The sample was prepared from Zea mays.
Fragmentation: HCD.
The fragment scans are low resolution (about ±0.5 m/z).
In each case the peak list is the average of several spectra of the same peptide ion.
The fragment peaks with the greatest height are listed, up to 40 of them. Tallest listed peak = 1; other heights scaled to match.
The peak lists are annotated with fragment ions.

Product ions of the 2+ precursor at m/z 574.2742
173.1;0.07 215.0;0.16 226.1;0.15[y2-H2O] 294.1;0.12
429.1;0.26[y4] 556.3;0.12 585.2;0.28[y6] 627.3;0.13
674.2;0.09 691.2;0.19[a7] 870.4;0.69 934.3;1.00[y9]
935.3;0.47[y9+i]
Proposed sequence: NVSDM[+15.9949]GVNAPK [0.90]
Modified residues: oxidation on M5
Monoisotopic mass: 1146.5339 Da
Bond coverage: 3 of 10
Stretches of unproven order: N1-V2, S3-M5, G6-V7, N8-K11